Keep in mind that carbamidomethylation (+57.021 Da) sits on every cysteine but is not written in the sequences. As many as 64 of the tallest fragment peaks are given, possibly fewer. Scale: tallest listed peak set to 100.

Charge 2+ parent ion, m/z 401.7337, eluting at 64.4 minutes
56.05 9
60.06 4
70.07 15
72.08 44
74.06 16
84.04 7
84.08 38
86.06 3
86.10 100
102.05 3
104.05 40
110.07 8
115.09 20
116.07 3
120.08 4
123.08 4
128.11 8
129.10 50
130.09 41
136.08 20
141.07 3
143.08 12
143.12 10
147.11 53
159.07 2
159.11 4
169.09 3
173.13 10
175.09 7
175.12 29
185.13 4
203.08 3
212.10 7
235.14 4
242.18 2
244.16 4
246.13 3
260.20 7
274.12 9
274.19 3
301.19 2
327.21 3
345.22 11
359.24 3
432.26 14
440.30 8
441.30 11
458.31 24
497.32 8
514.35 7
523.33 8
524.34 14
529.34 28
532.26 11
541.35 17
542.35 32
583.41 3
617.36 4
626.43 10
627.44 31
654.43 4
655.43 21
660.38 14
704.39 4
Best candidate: MAAALAVR
Estimated confidence: 98%
Other contenders: none found
Mass error: -0.3 ppm
Share of listed intensity explained: 34%
Bond coverage: 6 of 7
Organism: Mus musculus
Stretches of unproven order: M1-A2
What each peak is:
immonium V	72.08
immonium L/I	86.10
immonium M	104.05
a(2)+	175.09
y(1)+	175.12
b(2)+	203.08
a(3)+	246.13
b(3)+	274.12
y(2)+	274.19
y(3)-H2O+	327.21
y(3)+	345.22
y(4)-H2O+	440.30
y(4)+	458.31
y(5)+	529.34

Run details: Taxonomy: Mus musculus. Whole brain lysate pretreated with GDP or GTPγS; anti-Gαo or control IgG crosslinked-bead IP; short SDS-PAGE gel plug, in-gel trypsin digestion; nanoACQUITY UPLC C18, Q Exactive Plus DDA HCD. Experimental condition: material: whole brain lysate immunoprecipitate; treatment: anti-Gαo IP, GTPγS; dose: 100 µM nucleotide; extract: gel plug in-gel tryptic digest. Protease used: trypsin. For these measurements the instrument was Q Exactive Plus.